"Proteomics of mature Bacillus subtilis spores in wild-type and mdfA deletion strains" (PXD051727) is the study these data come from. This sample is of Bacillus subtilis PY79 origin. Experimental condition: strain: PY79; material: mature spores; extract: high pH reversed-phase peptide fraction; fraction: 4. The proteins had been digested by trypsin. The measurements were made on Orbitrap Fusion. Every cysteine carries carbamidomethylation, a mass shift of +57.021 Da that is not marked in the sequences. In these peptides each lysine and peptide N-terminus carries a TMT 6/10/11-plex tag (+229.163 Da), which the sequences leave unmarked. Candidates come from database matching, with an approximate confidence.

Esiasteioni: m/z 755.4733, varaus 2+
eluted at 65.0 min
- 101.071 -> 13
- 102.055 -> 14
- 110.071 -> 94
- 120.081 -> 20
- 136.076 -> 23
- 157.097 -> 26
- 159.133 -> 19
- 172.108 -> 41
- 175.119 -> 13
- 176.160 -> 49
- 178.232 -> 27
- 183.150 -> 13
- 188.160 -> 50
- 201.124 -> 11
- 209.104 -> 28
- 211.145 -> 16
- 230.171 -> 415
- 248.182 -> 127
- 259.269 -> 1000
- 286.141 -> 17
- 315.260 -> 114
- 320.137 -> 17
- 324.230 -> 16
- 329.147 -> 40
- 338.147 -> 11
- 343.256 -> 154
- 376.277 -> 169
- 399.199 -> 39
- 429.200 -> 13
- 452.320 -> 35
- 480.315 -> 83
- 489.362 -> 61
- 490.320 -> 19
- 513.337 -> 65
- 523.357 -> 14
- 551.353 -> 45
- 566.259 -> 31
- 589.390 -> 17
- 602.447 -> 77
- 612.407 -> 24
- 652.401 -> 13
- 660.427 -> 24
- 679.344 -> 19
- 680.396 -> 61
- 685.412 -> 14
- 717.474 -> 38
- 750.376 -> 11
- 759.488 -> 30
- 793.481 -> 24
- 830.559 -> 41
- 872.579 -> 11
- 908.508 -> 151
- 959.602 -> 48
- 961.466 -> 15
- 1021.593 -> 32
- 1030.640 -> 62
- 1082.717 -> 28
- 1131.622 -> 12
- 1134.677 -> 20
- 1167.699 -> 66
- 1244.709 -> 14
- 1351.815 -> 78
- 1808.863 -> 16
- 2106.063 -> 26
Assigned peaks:
- y1 +K, 376.277
- y2 +L, 489.362
- y3 +I, 602.447
- y4 +D, 717.474
- y5 +L, 830.559
- y6 +E, 959.602
- y7 +A, 1030.640
- y8 +H, 1167.699
- b1 +L, 343.256
- b2 +H, 480.315
- b3 +A, 551.353
- b4 +E, 680.396
- b5 +L, 793.481
- b6 +D, 908.508
- b7 +I, 1021.593
- b8 +L, 1134.677
- a1, 315.260
- a2, 452.320
- a3, 523.357
- a4, 652.401
- internal HAE-H2O, 320.137
- internal HAE, 338.147
- internal AELD, 429.200
- imm. E, 102.055
- imm. H, 110.071
- cleaved tag, 230.171
Plausible peptides:
1. LHAELDILK - 0.99
PTMs: only the fixed ones
Molecular formula: C64[13C]8H122N14[15N]2O18
Theoretical neutral mass: 1508.9332 Da
Precursor mass error: -0.8 ppm
Bonds covered: 8 of 8
From protein: 5-amino-6-(5-phospho-D-ribitylamino)uracil phosphatase YwtE (ywtE, P96741)
Position in protein: 117-125
Taxon: Bacillus subtilis
Observed mass: 1508.932 Da
Order not fixed by the main ion series: none